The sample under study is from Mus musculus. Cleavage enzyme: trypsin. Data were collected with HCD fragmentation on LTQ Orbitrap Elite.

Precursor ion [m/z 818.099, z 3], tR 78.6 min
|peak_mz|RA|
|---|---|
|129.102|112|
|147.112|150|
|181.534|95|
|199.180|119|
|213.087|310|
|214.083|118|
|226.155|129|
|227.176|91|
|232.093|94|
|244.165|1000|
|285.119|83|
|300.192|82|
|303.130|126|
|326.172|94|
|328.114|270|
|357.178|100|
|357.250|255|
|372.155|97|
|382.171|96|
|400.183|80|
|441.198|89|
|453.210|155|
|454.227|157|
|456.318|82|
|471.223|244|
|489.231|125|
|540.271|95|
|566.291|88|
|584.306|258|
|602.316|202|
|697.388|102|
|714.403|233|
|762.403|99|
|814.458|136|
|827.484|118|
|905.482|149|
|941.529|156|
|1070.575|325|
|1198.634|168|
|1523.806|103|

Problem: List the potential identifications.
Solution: SSGASVLIVDPDLQENLEEVLPK
Confidence: 0.99

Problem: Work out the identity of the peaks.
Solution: 129.102 = y1-H2O | 147.112 = y1 | 199.180 = int. LI-CO | 213.087 = int. DP | 214.083 = b3-H2O | 226.155 = y2-H2O | 227.176 = int. LI | 232.093 = b3 | 244.165 = y2 | 285.119 = b4-H2O | 300.192 = int. SVL | 303.130 = b4 | 326.172 = int. PDL | 328.114 = int. DPD | 357.178 = int. DLQ | 357.250 = y3 | 372.155 = b5-H2O | 441.198 = int. DPDL | 454.227 = int. PDLQ | 456.318 = y4 | 471.223 = b6-H2O | 489.231 = b6 | 584.306 = b7-H2O | 602.316 = b7 | 697.388 = b8-H2O | 714.403 = y6 | 762.403 = y13^2 | 827.484 = y7 | 941.529 = y8 | 1070.575 = y9 | 1198.634 = y10 | 1523.806 = y13

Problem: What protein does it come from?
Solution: Long-chain fatty acid transport protein 5 (Slc27a5, Q4LDG0), residues 218 to 240.

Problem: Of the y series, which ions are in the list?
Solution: y1, y2, y3, y4, y6, y7, y8, y9, y10 and y13.

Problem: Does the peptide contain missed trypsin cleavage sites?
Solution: Missed cleavages: none.